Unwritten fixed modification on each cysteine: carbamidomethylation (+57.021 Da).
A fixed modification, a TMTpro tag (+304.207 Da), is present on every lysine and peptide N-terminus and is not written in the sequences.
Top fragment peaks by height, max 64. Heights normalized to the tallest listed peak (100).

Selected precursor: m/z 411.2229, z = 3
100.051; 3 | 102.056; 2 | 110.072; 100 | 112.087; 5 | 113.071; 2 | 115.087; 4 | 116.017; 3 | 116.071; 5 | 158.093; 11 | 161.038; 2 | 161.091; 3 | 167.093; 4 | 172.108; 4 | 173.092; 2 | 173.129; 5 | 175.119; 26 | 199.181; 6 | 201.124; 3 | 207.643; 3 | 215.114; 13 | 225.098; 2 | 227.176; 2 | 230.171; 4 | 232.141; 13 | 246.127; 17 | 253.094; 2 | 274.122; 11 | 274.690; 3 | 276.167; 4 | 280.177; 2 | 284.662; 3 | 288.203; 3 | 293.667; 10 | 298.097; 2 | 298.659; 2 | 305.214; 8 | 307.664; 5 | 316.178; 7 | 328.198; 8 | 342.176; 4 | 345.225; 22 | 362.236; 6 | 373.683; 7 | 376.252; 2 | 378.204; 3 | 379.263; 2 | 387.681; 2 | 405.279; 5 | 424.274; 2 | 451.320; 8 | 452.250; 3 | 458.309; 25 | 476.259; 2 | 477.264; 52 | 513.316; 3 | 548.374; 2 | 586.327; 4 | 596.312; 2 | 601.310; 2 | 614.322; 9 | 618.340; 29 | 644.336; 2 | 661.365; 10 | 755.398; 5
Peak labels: Imm-H (110.072), Imm-R-NH3 (112.087), y1-NH3 (158.093), y1 (175.119), int. II-CO (199.181), y2-NH3 (215.114), int. DH-CO (225.098), int. II (227.176), y2 (232.141), int. CI-CO (246.127), int. DH (253.094), int. CI (274.122), int. HC (298.097), b3-H2O^2 (298.659), tag ion (305.214), b3^2 (307.664), y3-NH3 (328.198), y3 (345.225), b1 (362.236), y6^2 (378.204), b4^2 (387.681), y4 (458.309), b2 (477.264), a3 (586.327), b3-H2O (596.312), y5-NH3 (601.310), b3 (614.322), y5 (618.340), y6 (755.398)
Sequence: GDHCIIGR
Estimated confidence: 99%
Other possibilities: n/a
Calculated mass: 1230.6464 Da
Error: +0.4 ppm
Backbone bonds with an ion: 7 of 7
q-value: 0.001
From protein: Superoxide dismutase [Cu-Zn] (SOD1, P00441)
Position in protein: 109-116
Organism: Homo sapiens
Measured neutral mass: 1230.647 Da
Termini: one end was not made by the enzyme

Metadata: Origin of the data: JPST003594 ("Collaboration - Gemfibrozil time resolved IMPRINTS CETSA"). The sample analysed here came from Homo sapiens. Experimental condition: strain: PC3; fraction: 5. Cleavage enzyme: trypsin. Fragmentation: HCD; instrument: Q Exactive.